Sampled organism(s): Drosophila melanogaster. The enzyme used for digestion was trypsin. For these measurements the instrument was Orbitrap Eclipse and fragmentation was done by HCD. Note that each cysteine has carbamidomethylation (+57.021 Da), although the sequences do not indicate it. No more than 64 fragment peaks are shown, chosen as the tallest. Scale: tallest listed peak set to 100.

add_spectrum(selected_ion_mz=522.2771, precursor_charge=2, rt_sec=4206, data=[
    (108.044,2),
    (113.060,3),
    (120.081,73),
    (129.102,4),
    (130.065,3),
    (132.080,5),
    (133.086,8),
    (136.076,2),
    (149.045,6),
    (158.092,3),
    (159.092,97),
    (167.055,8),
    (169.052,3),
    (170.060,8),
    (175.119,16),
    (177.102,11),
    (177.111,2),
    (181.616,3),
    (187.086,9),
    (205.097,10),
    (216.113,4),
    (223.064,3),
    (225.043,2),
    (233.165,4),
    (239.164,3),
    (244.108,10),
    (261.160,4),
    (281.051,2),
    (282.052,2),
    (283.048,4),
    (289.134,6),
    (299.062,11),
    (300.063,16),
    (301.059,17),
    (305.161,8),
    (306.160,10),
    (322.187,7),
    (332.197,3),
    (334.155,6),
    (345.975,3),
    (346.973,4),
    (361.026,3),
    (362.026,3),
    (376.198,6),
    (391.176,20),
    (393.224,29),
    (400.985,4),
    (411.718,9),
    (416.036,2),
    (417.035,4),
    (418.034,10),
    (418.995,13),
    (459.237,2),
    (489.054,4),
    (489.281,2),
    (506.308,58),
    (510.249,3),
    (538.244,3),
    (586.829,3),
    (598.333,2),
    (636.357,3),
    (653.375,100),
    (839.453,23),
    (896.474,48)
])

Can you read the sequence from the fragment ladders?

Neutral mass 1042.540 Da (precursor m/z 522.2771, 2+).

The y ions, taken from the C-terminus, build up from water plus a proton (19.018):
y1 175.119: +156.101 = R
y2 322.187: +147.068 = F
y3 393.224: +71.037 = A
y4 506.308: +113.084 = L/I
y5 653.375: +147.067 = F
y6 839.453: +186.078 = W
y7 896.474: +57.021 = G
Step from the last y ion to MH+: 147.07 = F

b-ion series, N-terminus onward, starting at 1.007 (a proton):
b2 205.097: +204.090 = tentatively F + G, order unknown
b3 391.176: +186.079 = W
b4 538.244: +147.068 = F

Result: FGWFIAFR, 1042.539 Da (calculated). Caveat: nothing in these steps tells L from I.

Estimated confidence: very strong
Interpreted peaks: {"653.375": "y5", "159.092": "immonium W", "120.081": "immonium F", "506.308": "y4", "896.474": "y7", "393.224": "y3", "839.453": "y6", "391.176": "b3", "175.119": "y1", "177.102": "a2", "306.160": "internal WF-CO", "244.108": "internal GW", "205.097": "b2", "187.086": "b2-H2O", "411.718": "y6-NH3++", "305.161": "y2-NH3", "322.187": "y2", "334.155": "internal WF", "376.198": "y3-NH3", "216.113": "internal GW-CO", "233.165": "internal FI-CO", "261.160": "internal FI", "538.244": "b4", "158.092": "y1-NH3", "332.197": "internal FIA", "510.249": "a4", "489.281": "y4-NH3"}